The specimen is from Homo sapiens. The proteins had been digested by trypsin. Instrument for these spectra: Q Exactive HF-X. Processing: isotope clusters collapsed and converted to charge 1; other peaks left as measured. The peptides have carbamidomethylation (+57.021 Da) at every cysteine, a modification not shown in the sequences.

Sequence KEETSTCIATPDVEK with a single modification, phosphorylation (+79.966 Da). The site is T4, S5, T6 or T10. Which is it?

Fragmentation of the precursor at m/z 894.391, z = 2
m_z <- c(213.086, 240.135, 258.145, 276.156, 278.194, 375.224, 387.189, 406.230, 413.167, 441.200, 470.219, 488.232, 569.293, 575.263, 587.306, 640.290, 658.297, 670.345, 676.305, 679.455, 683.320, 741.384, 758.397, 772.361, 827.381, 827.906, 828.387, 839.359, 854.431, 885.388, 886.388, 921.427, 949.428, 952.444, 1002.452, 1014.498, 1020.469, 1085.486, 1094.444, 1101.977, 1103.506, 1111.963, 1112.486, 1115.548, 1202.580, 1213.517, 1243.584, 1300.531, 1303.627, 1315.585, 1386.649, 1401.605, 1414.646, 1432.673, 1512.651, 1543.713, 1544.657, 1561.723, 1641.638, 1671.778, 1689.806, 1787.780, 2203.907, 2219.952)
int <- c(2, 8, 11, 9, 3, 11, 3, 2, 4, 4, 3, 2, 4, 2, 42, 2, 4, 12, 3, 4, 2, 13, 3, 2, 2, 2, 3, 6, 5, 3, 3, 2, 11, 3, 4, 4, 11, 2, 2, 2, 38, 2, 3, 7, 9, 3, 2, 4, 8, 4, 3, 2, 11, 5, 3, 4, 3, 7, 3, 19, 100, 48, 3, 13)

Result: site T10, KEETSTCIAT(ph)PDVEK. T10, not T6, is consistent with y7 at 839.359, b8 at 949.428 and b9 at 1020.469. ion(s): y7 at 839.359, b8 at 949.428 and b9 at 1020.469 | fits: T10 | does not fit: S5. The site that agrees with y7 at 839.359, b8 at 949.428 and b9 at 1020.469 is T10 and not T4.

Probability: 0.99
Peak annotations: internal-PD at 213.086, b2-18 at 240.135, b2 at 258.145, y2 at 276.156, y3 at 375.224, b3 at 387.189, internal-PDVE at 441.200, b4-18 at 470.219, b4 at 488.232, y5-18 at 569.293, b5 at 575.263, y5 at 587.306, b6-18 at 658.297, y6-98 at 670.345, b6 at 676.305, y7-98 at 741.384, b14-98^2 at 772.361, y7 at 839.359, prec-18^2 at 885.388, b8 at 949.428, y8 at 952.444, b9-18 at 1002.452, y9-98 at 1014.498, b9 at 1020.469, y9-18 at 1094.444, b10-98 at 1103.506, y9 at 1112.486, y10-98 at 1115.548, y11-98 at 1202.580, y10 at 1213.517, y11 at 1300.531, y12-98 at 1303.627, b12-98 at 1315.585, y12 at 1401.605, b13-98 at 1414.646, y13-98 at 1432.673, b13 at 1512.651, b14-98 at 1543.713, y14-98 at 1561.723, prec at 1787.780